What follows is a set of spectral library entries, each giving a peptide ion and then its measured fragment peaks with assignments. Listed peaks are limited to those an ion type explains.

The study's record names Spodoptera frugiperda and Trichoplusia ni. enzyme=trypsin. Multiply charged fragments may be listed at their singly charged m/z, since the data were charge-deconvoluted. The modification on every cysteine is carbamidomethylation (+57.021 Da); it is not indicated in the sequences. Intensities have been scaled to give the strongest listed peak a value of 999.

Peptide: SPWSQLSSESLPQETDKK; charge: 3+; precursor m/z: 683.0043
129.103 → 77 = y1-H2O
157.098 → 61 = a2
159.092 → 86 = imm(W)
173.129 → 52 = internal LS-CO
183.149 → 51 = internal LP-CO
185.092 → 44 = b2
201.123 → 37 = internal LS
211.145 → 68 = internal LP
216.098 → 17 = internal SQ
226.119 → 52 = internal PQ
258.108 → 17 = internal QE
275.207 → 75 = y2
329.182 → 17 = internal SQL
355.164 → 33 = internal PQE
456.208 → 20 = internal PQET
491.284 → 16 = y4
568.256 → 33 = b5-H2O
571.237 → 121 = internal PQETD
586.266 → 74 = b5
620.323 → 58 = y5
699.340 → 161 = b6
731.361 → 37 = y13++
748.384 → 39 = y6
768.364 → 37 = b7-H2O
786.387 → 61 = b7
827.419 → 19 = y7-H2O
838.917 → 17 = y15++
845.437 → 999 = y7
958.522 → 38 = y8
984.448 → 56 = b9-H2O
1027.522 → 434 = y9-H2O
1045.562 → 79 = y9
1071.475 → 103 = b10-H2O
1089.474 → 40 = b10
1261.633 → 47 = y11
1348.651 → 39 = y12
ID confidence: high

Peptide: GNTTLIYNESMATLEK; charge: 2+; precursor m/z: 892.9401
136.076 → 212 = imm(Y)
147.112 → 65 = y1
172.072 → 100 = b2
249.159 → 230 = internal IY-CO
255.109 → 95 = b3-H2O
273.119 → 95 = b3
277.154 → 92 = internal IY
356.156 → 213 = b4-H2O
389.240 → 75 = y3
469.240 → 109 = b5-H2O
487.255 → 71 = b5
490.285 → 73 = y4
561.333 → 82 = y5
779.410 → 143 = y7
1022.481 → 211 = y9
1185.551 → 999 = y10
1298.631 → 679 = y11
1411.708 → 96 = y12
ID confidence: high